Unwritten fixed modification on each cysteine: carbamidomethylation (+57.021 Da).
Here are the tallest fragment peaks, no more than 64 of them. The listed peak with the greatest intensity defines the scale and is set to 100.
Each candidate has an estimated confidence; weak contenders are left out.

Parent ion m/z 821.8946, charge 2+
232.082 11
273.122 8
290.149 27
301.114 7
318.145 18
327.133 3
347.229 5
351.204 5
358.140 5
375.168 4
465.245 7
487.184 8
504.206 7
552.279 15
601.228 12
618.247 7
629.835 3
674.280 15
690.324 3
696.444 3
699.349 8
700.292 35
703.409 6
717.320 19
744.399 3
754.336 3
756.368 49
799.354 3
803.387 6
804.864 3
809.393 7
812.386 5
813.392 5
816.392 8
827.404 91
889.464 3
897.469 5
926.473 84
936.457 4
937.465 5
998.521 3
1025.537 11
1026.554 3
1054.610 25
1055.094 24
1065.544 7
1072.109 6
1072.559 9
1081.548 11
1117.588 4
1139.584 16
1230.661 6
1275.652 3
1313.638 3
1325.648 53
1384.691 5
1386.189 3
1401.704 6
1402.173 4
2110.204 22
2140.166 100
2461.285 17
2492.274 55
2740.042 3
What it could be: {"[Delta:H(2)C(2)]-QYGENVVAGFSNFGK": "favoured, 75%", "none of these": "outside chance, 25%"}
Neutral mass: 1641.775 Da
Peaks accounted for: 290.149: a2; 301.114: b2-17; 318.145: b2; 351.204: y3; 358.140: b3-17; 375.168: b3; 465.245: y4; 487.184: b4-17; 504.206: b4; 552.279: y5; 601.228: b5-17; 618.247: b5; 699.349: y6; 700.292: b6-17; 717.320: b6; 756.368: y7; 799.354: b7-17; 809.393: y8-18; 813.392: prec-17(2+); 816.392: b7; 827.404: y8; 926.473: y9; 1025.537: y10; 1139.584: y11; 1325.648: y13

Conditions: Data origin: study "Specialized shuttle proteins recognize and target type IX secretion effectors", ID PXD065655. The sample was prepared from Flavobacterium johnsoniae. Sample conditions: strain: CJ1827 (streptomycin-resistant derivative of ATCC 17061); material: cell lysate; medium: Casitone Yeast Extract (CYE); extract: anti-GFP co-immunoprecipitation after DSSO cross-linking. The proteins underwent trypsin digestion. Analysis was carried out on Q Exactive Plus. Fragments with a clear isotope pattern were recalculated as singly charged ions.